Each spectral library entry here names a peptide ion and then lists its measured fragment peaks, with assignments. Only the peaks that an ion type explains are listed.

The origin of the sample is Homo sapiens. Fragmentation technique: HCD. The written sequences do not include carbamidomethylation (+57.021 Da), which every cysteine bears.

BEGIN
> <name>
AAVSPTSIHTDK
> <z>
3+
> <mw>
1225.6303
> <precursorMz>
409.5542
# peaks
[110.072,6] "imm(H)";[115.088,50] "a2+";[129.103,13] "y1-H2O+";[130.087,5] "y1-NH3+";[143.083,37] "b2+"
[143.119,14] "AV-CO internal";[147.114,11] "y1+";[157.099,18] "SP-CO internal";[159.114,18] "VS-CO internal";[171.114,21] "AV internal"
[181.098,2] "PT-H2O internal";[185.094,13] "SP internal";[187.109,17] "VS internal";[199.110,11] "PT internal";[239.116,4] "HT internal"
[242.153,7] "b3+";[258.147,2] "AVS internal";[262.141,6] "y2+";[268.132,8] "SPT-H2O internal";[286.141,3] "SPT internal"
[338.186,2] "SIH internal";[354.144,5] "HTD internal";[363.191,13] "y3+";[392.206,9] "y7-H2O++";[401.211,11] "y7++"
[439.234,7] "TSIH internal";[440.733,19] "y8-H2O++";[449.739,100] "y8++";[482.240,7] "y4-H2O+";[484.250,12] "y9-H2O++"
[493.255,29] "y9++";[500.251,24] "y4+";[536.288,5] "PTSIH internal";[595.324,2] "y5-H2O+";[613.337,9] "y5+"
[682.354,7] "y6-H2O+";[700.368,44] "y6+";[783.405,13] "y7-H2O+";[801.416,60] "y7+";[880.458,7] "y8-H2O+"
[898.469,33] "y8+";[985.502,9] "y9+"
END
Estimated probability: 0.99